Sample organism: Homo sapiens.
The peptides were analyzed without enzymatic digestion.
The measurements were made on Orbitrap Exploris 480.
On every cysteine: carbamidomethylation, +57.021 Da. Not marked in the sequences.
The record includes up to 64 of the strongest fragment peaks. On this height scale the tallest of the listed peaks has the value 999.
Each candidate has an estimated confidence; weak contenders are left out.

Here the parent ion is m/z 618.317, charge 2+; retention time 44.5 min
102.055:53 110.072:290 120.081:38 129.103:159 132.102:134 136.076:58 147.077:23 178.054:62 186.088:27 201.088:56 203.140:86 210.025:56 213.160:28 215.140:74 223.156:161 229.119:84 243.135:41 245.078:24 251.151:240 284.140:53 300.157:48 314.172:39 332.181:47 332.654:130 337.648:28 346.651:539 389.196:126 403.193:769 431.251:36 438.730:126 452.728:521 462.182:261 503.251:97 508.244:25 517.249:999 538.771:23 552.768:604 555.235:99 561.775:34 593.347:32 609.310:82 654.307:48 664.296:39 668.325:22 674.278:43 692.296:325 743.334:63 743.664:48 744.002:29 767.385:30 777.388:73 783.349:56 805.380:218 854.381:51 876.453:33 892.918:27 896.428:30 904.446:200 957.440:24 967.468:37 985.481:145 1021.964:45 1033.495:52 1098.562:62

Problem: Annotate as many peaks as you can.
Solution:
mz,ion
132.102,y1+ +L
203.140,y2+ +A
332.181,y3+ +E
431.251,y4+ +V
985.481,y9+
1098.562,y10+ +L
251.151,b2+ +HL
555.235,b5+ +CGS
692.296,b6+ +H
346.651,b6++
805.380,b7+ +L
403.193,b7++
904.446,b8+ +V
452.728,b8++
1033.495,b9+ +E
517.249,b9++
552.768,b10++ +A
314.172,y3-H2O+
967.468,y9-H2O+
674.278,b6-H2O+
337.648,b6-H2O++
508.244,b9-H2O++
223.156,a2+
664.296,a6+
777.388,a7+
876.453,a8+
609.310,p-H2O++
201.088,EA internal
213.160,LV internal
229.119,VE internal
300.157,VEA internal
102.055,imm E
110.072,imm H

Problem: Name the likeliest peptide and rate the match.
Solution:
  HLCGSHLVEAL - almost certain

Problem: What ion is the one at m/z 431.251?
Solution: You are looking at y4+ at m/z 431.251, which corresponds to the last 4 residues (VEAL), charge 1+.

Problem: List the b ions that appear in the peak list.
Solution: b2, b5, b6, b7, b8, b9 and b10.

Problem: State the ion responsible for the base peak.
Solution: The signal at m/z 517.249 corresponds to b9++, namely the first 9 residues (HLCGSHLVE), charge 2+.

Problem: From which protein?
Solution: Insulin, isoform 2 (INS-IGF2, F8WCM5), residues 29 to 39; it is shared, with other genes numbering 1.